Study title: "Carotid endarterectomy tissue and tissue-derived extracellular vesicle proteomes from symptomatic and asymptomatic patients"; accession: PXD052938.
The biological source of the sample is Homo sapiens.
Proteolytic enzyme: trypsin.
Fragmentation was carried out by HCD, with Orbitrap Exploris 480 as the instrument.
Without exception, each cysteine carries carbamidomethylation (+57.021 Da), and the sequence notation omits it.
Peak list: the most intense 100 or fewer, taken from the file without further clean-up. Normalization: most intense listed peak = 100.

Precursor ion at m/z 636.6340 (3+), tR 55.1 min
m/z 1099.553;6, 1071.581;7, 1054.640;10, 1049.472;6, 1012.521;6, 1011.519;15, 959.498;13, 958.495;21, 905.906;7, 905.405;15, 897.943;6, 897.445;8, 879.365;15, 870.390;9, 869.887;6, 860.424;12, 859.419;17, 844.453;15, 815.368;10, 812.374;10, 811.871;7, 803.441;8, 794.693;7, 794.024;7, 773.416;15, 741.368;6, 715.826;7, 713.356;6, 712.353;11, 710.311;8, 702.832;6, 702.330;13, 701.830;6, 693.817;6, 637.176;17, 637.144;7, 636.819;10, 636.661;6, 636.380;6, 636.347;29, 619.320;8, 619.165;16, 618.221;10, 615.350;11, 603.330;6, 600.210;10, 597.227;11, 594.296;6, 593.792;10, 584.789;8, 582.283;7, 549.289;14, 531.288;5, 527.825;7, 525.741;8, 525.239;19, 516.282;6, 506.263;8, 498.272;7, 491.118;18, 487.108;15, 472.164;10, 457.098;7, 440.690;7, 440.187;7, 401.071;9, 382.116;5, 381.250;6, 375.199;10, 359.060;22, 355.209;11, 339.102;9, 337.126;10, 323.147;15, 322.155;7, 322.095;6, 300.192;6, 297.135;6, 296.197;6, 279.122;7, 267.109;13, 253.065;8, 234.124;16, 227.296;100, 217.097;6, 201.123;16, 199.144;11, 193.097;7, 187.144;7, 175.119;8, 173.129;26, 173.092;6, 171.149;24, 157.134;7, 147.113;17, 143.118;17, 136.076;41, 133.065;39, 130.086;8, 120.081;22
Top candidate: VADGYSENNVFYGHHAK, probability 90%
Formula: C85H118N24O27 | Precursor mass error: +10.7 ppm | Matched intensity: 23% | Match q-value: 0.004 | Precursor neutral mass: 1906.880 Da | Peptide ends: one end was not made by the enzyme | Order not shown by the fragments: V1-D3, G4-Y5, S6-E7, G13-H14, H15-A16
What each peak is: F immonium = 120.081 | y1-NH3 = 130.086 | Y immonium = 136.076 | a2 = 143.118 | y1 = 147.113 | y2-NH3 = 201.123 | y3 = 355.209 | y5 = 549.289 | y10^2 = 593.792 | y10^2+i = 594.296 | y12^2 = 701.830 | y6 = 712.353 | y6+i = 713.356 | y14^2 = 811.871 | y14^2+i = 812.374 | y7 = 859.419 | y7+i = 860.424 | y8 = 958.495 | y8+i = 959.498